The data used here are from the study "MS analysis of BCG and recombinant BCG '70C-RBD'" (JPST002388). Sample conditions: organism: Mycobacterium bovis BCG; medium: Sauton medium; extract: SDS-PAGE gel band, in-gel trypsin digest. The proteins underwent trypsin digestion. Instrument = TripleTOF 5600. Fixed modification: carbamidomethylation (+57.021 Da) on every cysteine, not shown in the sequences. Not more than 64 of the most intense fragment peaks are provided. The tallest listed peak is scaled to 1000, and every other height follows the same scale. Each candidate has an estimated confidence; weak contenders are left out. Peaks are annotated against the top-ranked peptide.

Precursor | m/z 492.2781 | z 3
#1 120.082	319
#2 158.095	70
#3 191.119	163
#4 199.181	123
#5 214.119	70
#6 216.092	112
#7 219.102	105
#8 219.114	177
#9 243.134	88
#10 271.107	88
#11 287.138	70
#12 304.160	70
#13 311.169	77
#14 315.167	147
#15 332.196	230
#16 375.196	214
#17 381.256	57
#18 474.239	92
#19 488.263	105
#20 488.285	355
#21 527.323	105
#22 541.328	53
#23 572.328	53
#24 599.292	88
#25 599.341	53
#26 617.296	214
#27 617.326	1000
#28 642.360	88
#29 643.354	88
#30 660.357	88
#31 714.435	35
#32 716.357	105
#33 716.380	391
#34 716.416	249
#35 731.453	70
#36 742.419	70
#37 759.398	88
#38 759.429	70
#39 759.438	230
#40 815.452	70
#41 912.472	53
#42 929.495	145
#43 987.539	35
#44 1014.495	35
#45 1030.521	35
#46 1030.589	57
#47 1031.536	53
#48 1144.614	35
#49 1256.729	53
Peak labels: 304.16 is y(2) +ER; 375.20 is y(3) +A; 488.29 is y(4) +L; 617.33 is y(5) +E; 716.38 is y(6) +V; 815.45 is y(7) +V; 929.50 is y(8) +N; 1030.52 is y(9) +T; 572.33 is y(10)^2 +L; 1256.73 is y(11) +L; 219.11 is b(2) +AF; 332.20 is b(3) +L; 660.36 is b(6) +LTN; 759.44 is b(7) +V; 987.54 is b(9) +VE; 158.10 is y(1)-NH3; 287.14 is y(2)-NH3; 599.29 is y(5)-H2O; 912.47 is y(8)-NH3; 642.36 is b(6)-H2O; 643.35 is b(6)-NH3; 742.42 is b(7)-NH3; 191.12 is a(2); 214.12 is int NV; 243.13 is int EL; 315.17 is int TNV; 120.08 is immonium F
Assignment: AFLLTNVVELAER [0.99]
Modified residues: none; Precursor error: -4.5 ppm; Matched intensity: 69%; Bonds covered: 10 of 12; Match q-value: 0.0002; Neutral mass: 1473.812 Da; Order not shown by the fragments: A1-F2, E12-R13